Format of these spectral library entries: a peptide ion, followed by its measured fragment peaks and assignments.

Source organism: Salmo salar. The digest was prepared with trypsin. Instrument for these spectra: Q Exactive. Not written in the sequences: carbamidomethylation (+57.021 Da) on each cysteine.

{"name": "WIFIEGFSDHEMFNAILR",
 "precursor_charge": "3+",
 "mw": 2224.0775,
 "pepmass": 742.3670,
 "peaks": {"159.092": [368, "imm(W)"],"170.060": 169,"175.119": [196, "y1"],"187.086": 179,"200.143": 239,"227.175": [163, "internal IL"],"233.165": [386, "internal IF-CO"],"243.132": [159, "internal IE"],"255.149": 572,"261.159": [182, "internal IF"],"272.176": [999, "a2"],"283.144": 110,"298.212": [158, "internal AIL"],"300.173": [251, "b2"],"339.203": 98,"359.131": 90,"383.192": 113,"401.287": [81, "y3"],"411.186": 144,"565.795": [139, "y9++"],"572.343": 116,"586.368": [99, "y5"],"673.256": 79,"733.433": [213, "y6"],"768.864": [220, "y13++"],"824.371": [164, "y14-H2O++"],"833.383": [195, "y14++"],"864.476": [422, "y7"],"881.430": [82, "y15-NH3++"],"890.432": 123,"963.460": [223, "y16++"],"993.522": [371, "y8"],"1072.527": 123,"1130.581": [393, "y9"],"1245.605": [129, "y10"],"1294.731": 81,"1332.630": [214, "y11"],"1536.755": [80, "y13"],"1537.753": [99, "y13 isotope"],"1665.779": [102, "y14"]}}
Posterior probability: 0.99

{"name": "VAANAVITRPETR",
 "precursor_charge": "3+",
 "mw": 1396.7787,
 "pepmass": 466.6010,
 "peaks": {"171.113": [367, "b2"],"175.119": [246, "y1"],"178.061": 119,"186.087": [187, "internal AN"],"195.088": 434,"199.108": [215, "internal PE-CO"],"225.098": 102,"227.102": [187, "internal PE"],"257.123": [246, "internal AAN"],"276.167": [655, "y2"],"303.203": 80,"311.172": 96,"324.131": 158,"328.160": [89, "internal AANA"],"339.165": [57, "b4-NH3"],"356.191": [58, "b4"],"396.673": 61,"422.170": 60,"436.750": [183, "y7++"],"440.262": 83,"461.731": 66,"486.286": [171, "y8++"],"502.263": [152, "y4"],"519.264": 184,"521.803": [157, "y9++"],"527.294": 149,"578.826": [378, "y10++"],"614.344": [999, "y11++"],"641.343": [90, "y5-NH3"],"649.862": [886, "y12++"],"656.271": 86,"664.354": 94,"683.225": 267,"727.212": 104,"742.386": [157, "y6-NH3"],"811.419": 151,"855.468": [264, "y7-NH3"],"940.465": 74,"952.519": 193,"1023.568": 101}}
Posterior probability: 0.99

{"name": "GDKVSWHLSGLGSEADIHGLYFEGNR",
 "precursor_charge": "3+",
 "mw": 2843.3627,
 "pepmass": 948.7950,
 "peaks": {"175.119": [75, "y1"],"178.053": 43,"195.088": [69, "internal HG"],"210.025": 218,"251.150": [159, "internal HL"],"283.140": [87, "b3-H2O"],"346.182": [185, "y3"],"382.207": [92, "b4-H2O"],"400.218": [167, "b4"],"411.177": [81, "internal SWH"],"475.228": [75, "y4"],"524.256": [65, "internal SWHL"],"546.763": [305, "y9++"],"603.305": [120, "y10++"],"622.291": [190, "y5"],"673.327": [74, "b6"],"781.377": 42,"782.391": [85, "a7"],"785.359": [303, "y6"],"810.383": [72, "b7"],"820.387": [78, "b16++"],"820.888": [91, "b16++ isotope"],"898.440": [185, "y7"],"923.470": [87, "b8"],"955.461": [999, "y8"],"961.457": [120, "y18++"],"967.445": 84,"1017.998": [83, "y19++"],"1075.473": 84,"1086.525": [159, "y20++"],"1092.519": [454, "y9"],"1180.586": 80,"1205.593": [194, "y10"],"1223.583": 116,"1240.569": 60,"1320.636": [95, "y11"],"1391.669": [95, "y12"],"1639.748": [122, "b16"],"1665.741": 62,"1752.864": [85, "b17"]}}
Posterior probability: 0.99

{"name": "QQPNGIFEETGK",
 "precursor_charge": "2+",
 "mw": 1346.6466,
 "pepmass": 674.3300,
 "peaks": {"211.119": 378,"212.103": [406, "internal PN"],"239.114": [682, "b2-H2O"],"246.144": 404,"287.171": [431, "y3-H2O"],"305.182": [340, "y3"],"315.166": 717,"337.186": 376,"354.213": 273,"386.239": 285,"400.256": 415,"414.234": 546,"428.251": 334,"482.299": 174,"499.320": 256,"509.309": 146,"527.319": 155,"546.273": [136, "y10++"],"563.269": [300, "y5"],"601.298": [47, "y11-H2O++"],"620.313": [108, "b6-H2O"],"658.322": [66, "internal PNGIFE"],"665.324": [144, "parent-H2O++"],"698.285": 44,"710.336": [880, "y6"],"735.408": 69,"787.368": 51,"810.364": 53,"818.424": 185,"823.424": [53, "y7"],"859.431": 500,"880.442": [286, "y8"],"981.488": 107,"988.477": 122,"994.488": [159, "y9"],"1073.523": [117, "y10-H2O"],"1074.511": [148, "y10-NH3"],"1078.554": 200,"1091.538": [999, "y10"],"1119.517": 267}}
Posterior probability: 0.99